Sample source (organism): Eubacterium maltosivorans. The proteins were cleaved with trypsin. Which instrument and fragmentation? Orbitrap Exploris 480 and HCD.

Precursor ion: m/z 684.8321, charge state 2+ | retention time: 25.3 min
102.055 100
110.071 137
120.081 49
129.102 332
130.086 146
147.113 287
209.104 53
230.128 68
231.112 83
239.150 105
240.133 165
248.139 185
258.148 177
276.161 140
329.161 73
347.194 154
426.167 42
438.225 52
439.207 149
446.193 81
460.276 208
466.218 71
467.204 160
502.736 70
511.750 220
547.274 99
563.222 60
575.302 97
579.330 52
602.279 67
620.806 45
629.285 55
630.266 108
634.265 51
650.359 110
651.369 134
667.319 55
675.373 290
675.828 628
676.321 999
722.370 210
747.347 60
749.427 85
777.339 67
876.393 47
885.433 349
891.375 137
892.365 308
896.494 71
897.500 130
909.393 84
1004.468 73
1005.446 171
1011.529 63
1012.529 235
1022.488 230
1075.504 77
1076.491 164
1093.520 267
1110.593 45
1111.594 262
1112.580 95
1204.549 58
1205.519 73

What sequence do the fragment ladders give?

The neutral mass calculated from the precursor m/z 684.8321 and charge 2+ is 1367.650 Da.

y-ion series, C-terminus onward, starting at 19.018 (water plus a proton):
y1 147.113: +128.095 = K
y3 347.194: +200.081 = possibly A + E, or C + P
y4 460.276: +113.082 = L/I
y5 575.302: +115.026 = D
y6 722.370: +147.068 = F
y7 885.433: +163.063 = Y
From the final y ion to the full peptide (MH+): 483.22 = a gap (residues unknown)

The b series is read from the N-terminus and starts from a proton (1.007):
b? 909.393: +908.386 = a gap (residues unknown)
b? 1022.488: +113.095 = L/I
b? 1093.520: +71.032 = A
Last b -> MH+ - H2O (whole peptide): 257.13 = possibly A + W, or E + K

The complement of y 147.113 lies 129.03 from b 1093.520: E

Putting the steps together: [483.22 Da]YFDLAEK. This is not a full sequence. L stands for leucine or isoleucine, which have the same mass.

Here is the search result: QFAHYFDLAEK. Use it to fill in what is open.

QFAH weighs 483.223, for the gap of 483.22.
Whole peptide: calculated 1367.651 Da, measured 1367.650.

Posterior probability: 0.99
Assignments: 102.055 (E immonium) | 110.071 (H immonium) | 120.081 (F immonium) | 129.102 (y1-18) | 130.086 (y1-17) | 147.113 (y1) | 209.104 (int. AH) | 248.139 (a2) | 258.148 (y2-18) | 329.161 (b3-18) | 347.194 (y3) | 426.167 (int. YFD) | 446.193 (b7-18(2+)) | 460.276 (y4) | 466.218 (b4-18) | 467.204 (b4-17) | 502.736 (b8-18(2+)) | 511.750 (b8(2+)) | 547.274 (y9(2+)) | 575.302 (y5) | 620.806 (y10(2+)) | 629.285 (b5-18) | 630.266 (b5-17) | 675.828 (prec-18(2+)) | 676.321 (prec-17(2+)) | 722.370 (y6) | 777.339 (b6-17) | 885.433 (y7) | 891.375 (b7-18) | 892.365 (b7-17) | 909.393 (b7) | 1004.468 (b8-18) | 1005.446 (b8-17) | 1022.488 (b8) | 1075.504 (b9-18) | 1076.491 (b9-17) | 1093.520 (b9) | 1204.549 (b10-18) | 1205.519 (b10-17)